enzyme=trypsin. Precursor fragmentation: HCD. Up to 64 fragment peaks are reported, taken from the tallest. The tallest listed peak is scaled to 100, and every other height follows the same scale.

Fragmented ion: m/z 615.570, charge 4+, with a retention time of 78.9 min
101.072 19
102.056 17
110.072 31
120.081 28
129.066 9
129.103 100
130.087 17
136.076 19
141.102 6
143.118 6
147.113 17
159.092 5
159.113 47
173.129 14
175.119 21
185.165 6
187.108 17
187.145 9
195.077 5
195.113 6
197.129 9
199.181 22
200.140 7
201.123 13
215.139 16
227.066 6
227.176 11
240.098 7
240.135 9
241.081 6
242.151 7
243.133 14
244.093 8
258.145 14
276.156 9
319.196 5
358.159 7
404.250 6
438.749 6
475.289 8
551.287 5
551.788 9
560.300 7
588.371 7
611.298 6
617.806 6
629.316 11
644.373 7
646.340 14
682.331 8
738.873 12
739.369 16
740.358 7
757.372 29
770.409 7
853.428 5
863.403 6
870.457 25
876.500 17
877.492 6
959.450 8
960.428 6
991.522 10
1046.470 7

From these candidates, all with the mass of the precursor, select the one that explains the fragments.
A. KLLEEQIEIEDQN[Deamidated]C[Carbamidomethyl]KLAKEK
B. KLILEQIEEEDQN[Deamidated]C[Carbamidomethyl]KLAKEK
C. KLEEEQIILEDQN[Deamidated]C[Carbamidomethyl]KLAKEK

C
Compare the matched b and y ions: 12 for A, 11 for B and 15 for C.

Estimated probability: 85%
Assigned peaks: y1 = 147.113, y2 = 276.156, y3 = 404.250, y4 = 475.289, y5 = 588.371, y7 = 876.500, y7++ = 438.749, y8 = 991.522, y9++ = 560.300, y10++ = 617.806, y11++ = 682.331, y12++ = 738.873, b5 = 629.316, b6 = 757.372, b7 = 870.457, y1-H2O = 129.103, y1-NH3 = 130.087, y2-H2O = 258.145, y9-H2O++ = 551.287, y9-NH3++ = 551.788, b5-H2O = 611.298, b6-H2O = 739.369, b7-NH3 = 853.428, b14-H2O++ = 863.403, LED internal = 358.159, immonium Q = 101.072, immonium E = 102.056